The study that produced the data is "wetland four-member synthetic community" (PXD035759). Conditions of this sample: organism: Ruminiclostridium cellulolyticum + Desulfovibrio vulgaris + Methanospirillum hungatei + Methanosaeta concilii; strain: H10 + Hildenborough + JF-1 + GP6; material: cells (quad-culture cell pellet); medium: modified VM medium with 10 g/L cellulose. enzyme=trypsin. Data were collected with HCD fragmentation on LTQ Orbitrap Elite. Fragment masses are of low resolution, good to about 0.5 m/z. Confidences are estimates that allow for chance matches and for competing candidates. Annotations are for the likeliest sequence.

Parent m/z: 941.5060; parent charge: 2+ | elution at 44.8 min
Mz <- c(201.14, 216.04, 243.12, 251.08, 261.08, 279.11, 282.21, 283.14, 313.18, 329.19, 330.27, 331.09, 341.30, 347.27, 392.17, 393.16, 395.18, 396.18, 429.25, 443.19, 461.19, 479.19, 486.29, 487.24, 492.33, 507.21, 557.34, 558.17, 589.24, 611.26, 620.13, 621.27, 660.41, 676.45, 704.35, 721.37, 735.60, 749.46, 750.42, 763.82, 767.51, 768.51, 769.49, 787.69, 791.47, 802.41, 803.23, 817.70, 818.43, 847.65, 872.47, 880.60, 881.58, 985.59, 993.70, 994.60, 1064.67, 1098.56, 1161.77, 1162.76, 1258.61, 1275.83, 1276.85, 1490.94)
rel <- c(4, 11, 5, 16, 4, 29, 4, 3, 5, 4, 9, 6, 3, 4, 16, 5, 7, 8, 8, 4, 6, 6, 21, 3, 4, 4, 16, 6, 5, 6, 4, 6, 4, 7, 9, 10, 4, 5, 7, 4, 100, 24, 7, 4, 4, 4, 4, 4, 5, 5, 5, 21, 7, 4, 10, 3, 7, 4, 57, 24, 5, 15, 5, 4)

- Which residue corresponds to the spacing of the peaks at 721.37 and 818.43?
  Gap of 97.06 observed, consistent with residue mass 97.05 for proline (P).

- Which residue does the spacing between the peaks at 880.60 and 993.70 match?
  It works out to 113.10, which fits leucine or isoleucine (L/I) (residue mass 113.08).

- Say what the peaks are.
  429.25 [y4], 486.29 [y5], 557.34 [y6], 767.51 [y8], 880.60 [y9], 993.70 [y10], 1064.67 [y11], 1161.77 [y12], 1275.83 [y13], 1490.94 [y15], 279.11 [b2], 392.17 [b3], 479.19 [b4], 721.37 [b6], 818.43 [b7], 243.12 [y2-H2O], 749.46 [y8-H2O], 750.42 [y8-NH3], 461.19 [b4-H2O], 589.24 [b5-H2O], 704.35 [b6-NH3], 872.47 [b8-NH3], 985.59 [b9-NH3], 1098.56 [b10-NH3], 251.08 [a2], 393.16 [b3 13C], 487.24 [y5 13C], 558.17 [y6 13C], 768.51 [y8 13C], 881.58 [y9 13C], 994.60 [y10 13C], 1162.76 [y12 13C], 1276.85 [y13 13C]

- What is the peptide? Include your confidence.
  DYISQNPALIPLAGPANK (confidence 99%)